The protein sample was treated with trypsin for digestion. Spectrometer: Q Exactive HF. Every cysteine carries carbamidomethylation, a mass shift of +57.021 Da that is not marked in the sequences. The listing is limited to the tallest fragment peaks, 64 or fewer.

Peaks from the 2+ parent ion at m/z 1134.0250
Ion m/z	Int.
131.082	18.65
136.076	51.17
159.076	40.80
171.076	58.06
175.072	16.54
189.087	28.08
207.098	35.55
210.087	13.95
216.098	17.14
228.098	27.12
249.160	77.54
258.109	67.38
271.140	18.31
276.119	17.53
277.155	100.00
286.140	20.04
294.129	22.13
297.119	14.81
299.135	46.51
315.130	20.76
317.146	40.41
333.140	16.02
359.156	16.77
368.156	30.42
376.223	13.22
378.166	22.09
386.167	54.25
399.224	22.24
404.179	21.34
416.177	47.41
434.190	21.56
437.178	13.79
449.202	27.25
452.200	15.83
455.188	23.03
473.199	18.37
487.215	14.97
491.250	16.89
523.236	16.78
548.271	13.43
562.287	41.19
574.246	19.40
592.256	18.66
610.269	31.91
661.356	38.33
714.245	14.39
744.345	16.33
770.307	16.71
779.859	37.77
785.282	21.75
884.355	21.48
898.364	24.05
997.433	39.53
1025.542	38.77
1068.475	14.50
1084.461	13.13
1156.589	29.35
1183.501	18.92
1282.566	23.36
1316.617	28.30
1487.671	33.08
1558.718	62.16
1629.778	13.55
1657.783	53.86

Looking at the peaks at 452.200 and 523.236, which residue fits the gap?
A difference of 71.036 is observed; it matches alanine (A), residue mass 71.037.

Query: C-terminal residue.
Threonine, T.

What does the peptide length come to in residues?
22 residues.

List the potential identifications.
IYVDAVINHMCGNAVSAGTSST
Certainty: 99%
Next best: none

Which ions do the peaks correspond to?
internal-SA-28 = 131.082, imm Y = 136.076, internal-SA = 159.076, internal-SS = 175.072, y2-18 = 189.087, y2 = 207.098, internal-SAG = 216.098, a2 = 249.160, y3-18 = 276.119, b2 = 277.155, internal-VDA = 286.140, y3 = 294.129, internal-SAGT = 317.146, internal-GTSS = 333.140, b3 = 376.223, internal-YVD = 378.166, internal-DAVI = 399.224, y5-18 = 434.190, internal-YVDA = 449.202, y5 = 452.200, b4 = 491.250, y6 = 523.236, b5 = 562.287, y7-18 = 592.256, y7 = 610.269, b6 = 661.356, b13(2+) = 744.345, b14(2+) = 779.859, b9 = 1025.542, y21-18(2+) = 1068.475, b10 = 1156.589, b11 = 1316.617, b13 = 1487.671, b14 = 1558.718, a15 = 1629.778, b15 = 1657.783

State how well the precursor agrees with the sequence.
The calculated m/z is 1134.0252, so the error is -0.2 ppm.